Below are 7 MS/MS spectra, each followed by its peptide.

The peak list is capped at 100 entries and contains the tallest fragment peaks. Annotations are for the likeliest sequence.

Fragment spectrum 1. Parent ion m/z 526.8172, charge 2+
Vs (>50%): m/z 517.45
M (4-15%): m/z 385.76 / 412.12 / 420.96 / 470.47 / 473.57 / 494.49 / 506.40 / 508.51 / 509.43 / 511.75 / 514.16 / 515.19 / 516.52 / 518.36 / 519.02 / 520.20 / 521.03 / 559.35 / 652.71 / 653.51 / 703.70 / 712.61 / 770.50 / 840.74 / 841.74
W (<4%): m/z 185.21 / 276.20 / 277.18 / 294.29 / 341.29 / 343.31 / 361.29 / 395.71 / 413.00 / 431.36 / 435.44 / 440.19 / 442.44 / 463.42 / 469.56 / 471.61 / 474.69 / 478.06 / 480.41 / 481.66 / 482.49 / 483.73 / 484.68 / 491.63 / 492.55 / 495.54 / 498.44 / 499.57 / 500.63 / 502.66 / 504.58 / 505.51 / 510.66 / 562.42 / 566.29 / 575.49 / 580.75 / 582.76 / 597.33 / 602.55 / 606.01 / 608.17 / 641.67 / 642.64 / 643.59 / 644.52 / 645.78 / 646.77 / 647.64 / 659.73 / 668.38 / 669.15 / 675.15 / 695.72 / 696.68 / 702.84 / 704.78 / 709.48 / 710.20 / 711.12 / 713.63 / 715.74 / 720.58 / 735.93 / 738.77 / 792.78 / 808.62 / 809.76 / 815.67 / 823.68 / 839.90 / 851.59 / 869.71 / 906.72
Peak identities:
420.96 → y7++
494.49 → y4+
495.54 → y4+ M+1
517.45 → prec-H2O++
559.35 → b5+
641.67 → y5+
642.64 → y5+ M+1
712.61 → y6+
713.63 → y6+ M+1
840.74 → y7+
841.74 → y7+ M+1
906.72 → b8+
Candidates, best first:
* IVQAFPHIK, 0.95

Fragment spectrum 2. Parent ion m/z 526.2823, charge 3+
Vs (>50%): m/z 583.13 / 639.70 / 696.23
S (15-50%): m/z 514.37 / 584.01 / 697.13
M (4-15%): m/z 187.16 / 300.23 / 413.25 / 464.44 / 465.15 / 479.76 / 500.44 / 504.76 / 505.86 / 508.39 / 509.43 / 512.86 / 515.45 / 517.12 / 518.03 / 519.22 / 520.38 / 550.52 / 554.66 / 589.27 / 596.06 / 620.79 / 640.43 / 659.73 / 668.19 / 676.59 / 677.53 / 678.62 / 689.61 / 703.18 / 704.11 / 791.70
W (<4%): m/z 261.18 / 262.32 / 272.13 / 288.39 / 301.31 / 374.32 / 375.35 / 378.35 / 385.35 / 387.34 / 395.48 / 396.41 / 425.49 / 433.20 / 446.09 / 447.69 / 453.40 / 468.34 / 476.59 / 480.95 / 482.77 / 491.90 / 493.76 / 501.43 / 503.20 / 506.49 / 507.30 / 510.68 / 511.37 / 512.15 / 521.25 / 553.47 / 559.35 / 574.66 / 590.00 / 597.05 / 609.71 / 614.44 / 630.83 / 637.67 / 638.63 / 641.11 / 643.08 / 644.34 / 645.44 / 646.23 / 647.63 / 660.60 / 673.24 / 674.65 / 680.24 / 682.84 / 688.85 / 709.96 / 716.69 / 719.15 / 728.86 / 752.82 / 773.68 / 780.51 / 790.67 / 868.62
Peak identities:
187.16 → b2+
300.23 → b3+
387.34 → y3+
413.25 → b4+
464.44 → y11+++
514.37 → b9++
519.22 → y7++
520.38 → prec-H2O+++
550.52 → y4+
583.13 → y9++
639.70 → y10++
696.23 → y11++
Candidates, best first:
* GELLGAHWYYVLR, 0.98

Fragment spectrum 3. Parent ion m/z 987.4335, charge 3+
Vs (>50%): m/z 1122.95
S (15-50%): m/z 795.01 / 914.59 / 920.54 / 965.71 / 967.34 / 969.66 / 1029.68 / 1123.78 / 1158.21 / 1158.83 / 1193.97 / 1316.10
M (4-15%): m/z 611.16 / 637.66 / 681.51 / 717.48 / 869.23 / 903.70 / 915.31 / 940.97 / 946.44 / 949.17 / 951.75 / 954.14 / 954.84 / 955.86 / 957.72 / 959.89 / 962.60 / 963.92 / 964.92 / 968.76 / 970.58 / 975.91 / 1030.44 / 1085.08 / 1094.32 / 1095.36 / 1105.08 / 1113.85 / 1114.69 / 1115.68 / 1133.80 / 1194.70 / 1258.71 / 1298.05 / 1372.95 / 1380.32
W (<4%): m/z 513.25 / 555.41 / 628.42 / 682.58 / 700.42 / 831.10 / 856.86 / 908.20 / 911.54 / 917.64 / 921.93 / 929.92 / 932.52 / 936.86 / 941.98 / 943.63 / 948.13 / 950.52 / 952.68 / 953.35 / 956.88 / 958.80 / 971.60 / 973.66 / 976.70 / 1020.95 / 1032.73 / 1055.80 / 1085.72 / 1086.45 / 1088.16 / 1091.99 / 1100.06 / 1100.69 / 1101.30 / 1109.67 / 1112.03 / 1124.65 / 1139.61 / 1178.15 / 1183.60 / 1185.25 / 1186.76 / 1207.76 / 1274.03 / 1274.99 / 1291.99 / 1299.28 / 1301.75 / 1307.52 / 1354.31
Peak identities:
795.01 → y15++
914.59 → y18++
955.86 → y19-H2O++
1029.68 → y20++
1094.32 → y21++
1122.95 → y22++
1158.21 → y23++
1193.97 → y24++
Candidates, best first:
* TTQDEAAGEETPAAAEDPAKEDQSGDQAK, 0.90

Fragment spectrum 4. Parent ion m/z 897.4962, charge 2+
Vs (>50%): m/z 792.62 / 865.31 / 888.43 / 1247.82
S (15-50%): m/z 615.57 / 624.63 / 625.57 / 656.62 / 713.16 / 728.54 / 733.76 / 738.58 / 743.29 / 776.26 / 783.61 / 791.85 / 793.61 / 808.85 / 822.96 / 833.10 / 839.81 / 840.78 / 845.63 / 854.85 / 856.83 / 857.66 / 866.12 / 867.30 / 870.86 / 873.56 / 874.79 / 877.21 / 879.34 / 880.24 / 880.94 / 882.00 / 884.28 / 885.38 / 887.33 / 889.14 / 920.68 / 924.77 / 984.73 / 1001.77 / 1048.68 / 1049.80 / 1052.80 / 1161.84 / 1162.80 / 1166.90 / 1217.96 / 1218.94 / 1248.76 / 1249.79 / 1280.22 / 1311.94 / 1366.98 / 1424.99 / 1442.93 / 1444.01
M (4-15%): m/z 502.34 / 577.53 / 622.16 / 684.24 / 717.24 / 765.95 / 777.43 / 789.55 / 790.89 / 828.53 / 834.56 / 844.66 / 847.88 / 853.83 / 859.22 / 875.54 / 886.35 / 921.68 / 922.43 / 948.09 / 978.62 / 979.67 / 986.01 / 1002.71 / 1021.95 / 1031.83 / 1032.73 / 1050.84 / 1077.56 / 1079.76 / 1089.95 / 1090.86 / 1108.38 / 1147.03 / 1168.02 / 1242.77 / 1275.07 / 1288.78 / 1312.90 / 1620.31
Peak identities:
684.24 → y12++
733.76 → y13++
738.58 → y6+
840.78 → y15++
888.43 → prec-H2O++
924.77 → y8+
1052.80 → y9+
1166.90 → y10+
1168.02 → y10+ M+1
1288.78 → b12-H2O+
1366.98 → y12+
Candidates, best first:
* NVDVSLNQSVLHSLIR, 0.90

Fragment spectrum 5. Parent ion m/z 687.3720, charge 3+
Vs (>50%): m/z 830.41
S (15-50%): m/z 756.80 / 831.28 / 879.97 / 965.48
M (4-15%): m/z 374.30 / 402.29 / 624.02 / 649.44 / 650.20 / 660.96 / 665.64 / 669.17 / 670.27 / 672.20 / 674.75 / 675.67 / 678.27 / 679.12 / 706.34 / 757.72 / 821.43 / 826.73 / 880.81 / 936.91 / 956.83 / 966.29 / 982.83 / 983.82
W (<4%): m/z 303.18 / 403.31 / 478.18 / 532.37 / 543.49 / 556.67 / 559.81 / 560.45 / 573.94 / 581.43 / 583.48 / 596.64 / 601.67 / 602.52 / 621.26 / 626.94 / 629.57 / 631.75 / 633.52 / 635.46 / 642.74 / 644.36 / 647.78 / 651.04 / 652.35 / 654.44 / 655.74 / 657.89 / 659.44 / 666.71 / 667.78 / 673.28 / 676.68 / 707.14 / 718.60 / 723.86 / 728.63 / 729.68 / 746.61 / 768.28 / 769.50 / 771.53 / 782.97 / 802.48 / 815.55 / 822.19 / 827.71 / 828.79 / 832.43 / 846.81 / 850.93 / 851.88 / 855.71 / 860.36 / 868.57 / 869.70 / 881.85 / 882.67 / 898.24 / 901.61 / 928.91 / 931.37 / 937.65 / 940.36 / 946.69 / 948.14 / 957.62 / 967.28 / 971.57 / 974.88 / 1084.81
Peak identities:
303.18 → b3+
402.29 → b4+
543.49 → y5+
649.44 → y12++
706.34 → y13++
756.80 → y14++
830.41 → y15++
879.97 → y16++
936.91 → y17++
965.48 → y18++
Candidates, best first:
* MGNVFTIGQGTKPWVSLPK, 0.99

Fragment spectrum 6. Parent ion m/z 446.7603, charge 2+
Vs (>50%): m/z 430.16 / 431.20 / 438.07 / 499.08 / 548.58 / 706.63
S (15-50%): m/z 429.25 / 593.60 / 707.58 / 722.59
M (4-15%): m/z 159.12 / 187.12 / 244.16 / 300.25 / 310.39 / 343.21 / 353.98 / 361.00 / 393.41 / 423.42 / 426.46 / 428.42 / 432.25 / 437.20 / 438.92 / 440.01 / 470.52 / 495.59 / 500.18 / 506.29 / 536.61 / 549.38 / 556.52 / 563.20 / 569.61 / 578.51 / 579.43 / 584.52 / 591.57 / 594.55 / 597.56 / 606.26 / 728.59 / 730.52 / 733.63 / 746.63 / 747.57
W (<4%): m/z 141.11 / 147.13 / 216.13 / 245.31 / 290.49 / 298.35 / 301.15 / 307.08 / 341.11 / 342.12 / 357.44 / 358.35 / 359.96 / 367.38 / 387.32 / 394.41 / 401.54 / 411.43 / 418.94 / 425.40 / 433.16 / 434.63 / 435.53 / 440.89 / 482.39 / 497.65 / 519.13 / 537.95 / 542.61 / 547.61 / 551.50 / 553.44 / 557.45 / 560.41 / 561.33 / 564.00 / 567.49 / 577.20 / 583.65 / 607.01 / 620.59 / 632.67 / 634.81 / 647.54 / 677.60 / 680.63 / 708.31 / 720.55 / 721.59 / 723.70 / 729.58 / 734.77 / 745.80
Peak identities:
147.13 → y1+
159.12 → a2+
187.12 → b2+
300.25 → b3+
387.32 → b4+
393.41 → y3+
438.07 → prec-H2O++
506.29 → y4+
593.60 → y5+
594.55 → y5+ M+1
647.54 → b6+
706.63 → y6+
707.58 → y6+ M+1
Candidates, best first:
* GELSIFVK, 0.99

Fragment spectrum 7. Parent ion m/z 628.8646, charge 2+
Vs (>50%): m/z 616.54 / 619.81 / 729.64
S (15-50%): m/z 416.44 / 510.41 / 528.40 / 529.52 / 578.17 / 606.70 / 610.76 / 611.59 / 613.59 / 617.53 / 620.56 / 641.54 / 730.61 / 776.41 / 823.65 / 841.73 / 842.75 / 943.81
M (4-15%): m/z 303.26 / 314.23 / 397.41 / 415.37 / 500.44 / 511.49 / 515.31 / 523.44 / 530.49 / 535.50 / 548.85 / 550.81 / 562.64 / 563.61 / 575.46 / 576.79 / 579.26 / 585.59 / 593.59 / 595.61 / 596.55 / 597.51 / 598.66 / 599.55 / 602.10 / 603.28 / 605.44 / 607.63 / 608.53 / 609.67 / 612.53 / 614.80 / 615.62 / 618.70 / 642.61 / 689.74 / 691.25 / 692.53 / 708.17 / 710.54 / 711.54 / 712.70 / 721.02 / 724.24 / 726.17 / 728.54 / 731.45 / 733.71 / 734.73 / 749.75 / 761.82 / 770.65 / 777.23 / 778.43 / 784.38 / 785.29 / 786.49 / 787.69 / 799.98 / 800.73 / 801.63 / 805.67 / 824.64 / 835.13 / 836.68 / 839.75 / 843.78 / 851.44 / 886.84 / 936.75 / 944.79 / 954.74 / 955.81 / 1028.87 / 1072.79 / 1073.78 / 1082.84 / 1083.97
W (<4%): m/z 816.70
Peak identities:
303.26 → y2+
314.23 → b3+
397.41 → b4-H2O+
415.37 → b4+
416.44 → y3+
500.44 → a5+
510.41 → b5-H2O+
528.40 → b5+
529.52 → y4+
530.49 → y4+ M+1
585.59 → y10++
599.55 → y5-NH3+
616.54 → y5+
617.53 → y5+ M+1
619.81 → prec-H2O++
641.54 → b6+
642.61 → b6+ M+1
710.54 → b7-H2O+
728.54 → b7+
729.64 → y6+
730.61 → y6+ M+1
823.65 → b8-H2O+
841.73 → b8+
842.75 → y7+
843.78 → y7+ M+1
936.75 → b9-H2O+
943.81 → y8+
944.79 → y8+ M+1
954.74 → b9+
955.81 → b9+ M+1
1072.79 → y9+
1073.78 → y9+ M+1
1082.84 → b10+
1083.97 → b10+ M+1
Candidates, best first:
* SPETLLSLLQR, 0.99

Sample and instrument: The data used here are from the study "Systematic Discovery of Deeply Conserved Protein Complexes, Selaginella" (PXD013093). Species: Selaginella moellendorffii. Proteolytic enzyme: trypsin. For these measurements the instrument was Orbitrap Fusion Lumos. Fragment tolerance: 0.5 m/z.